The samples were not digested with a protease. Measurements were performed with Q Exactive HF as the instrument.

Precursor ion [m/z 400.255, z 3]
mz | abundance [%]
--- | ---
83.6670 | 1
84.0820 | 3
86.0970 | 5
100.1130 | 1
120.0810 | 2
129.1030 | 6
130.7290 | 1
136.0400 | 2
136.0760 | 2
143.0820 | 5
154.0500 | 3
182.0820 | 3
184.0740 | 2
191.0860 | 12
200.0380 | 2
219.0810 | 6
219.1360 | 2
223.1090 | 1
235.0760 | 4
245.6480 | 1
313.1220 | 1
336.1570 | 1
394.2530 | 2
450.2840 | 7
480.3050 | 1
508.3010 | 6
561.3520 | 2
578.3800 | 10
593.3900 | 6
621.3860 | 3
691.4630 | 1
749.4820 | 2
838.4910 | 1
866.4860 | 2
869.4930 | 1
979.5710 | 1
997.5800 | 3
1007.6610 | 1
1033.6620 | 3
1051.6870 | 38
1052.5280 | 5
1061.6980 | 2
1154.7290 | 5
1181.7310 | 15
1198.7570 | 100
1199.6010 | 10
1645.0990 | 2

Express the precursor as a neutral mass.
1197.743 Da, which is the difference m/z − 1.00728 multiplied by 3.

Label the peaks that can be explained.
84.0820 K-NH3 immonium, 86.0970 L/I immonium, 120.0810 F immonium, 245.6480 b4-H2O++, 394.2530 parent-H2O+++, 450.2840 y3+, 480.3050 a4+, 508.3010 b4+, 561.3520 y4-NH3+, 578.3800 y4+, 593.3900 a5+, 621.3860 b5+, 691.4630 y5+, 749.4820 b6+, 1061.6980 y8+, 1198.7570 parent+

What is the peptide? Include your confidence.
HRITIKKRF [high, 99%]

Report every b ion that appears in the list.
b4, b5 and b6.

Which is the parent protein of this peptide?
H/ACA ribonucleoprotein complex subunit 3 (NOP10, Q9NPE3), residues 44 to 52.

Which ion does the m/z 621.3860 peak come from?
The peak at m/z 621.3860 belongs to b5+, i.e. the first 5 residues (HRITI), charge 1+.

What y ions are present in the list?
y3, y4, y5 and y8.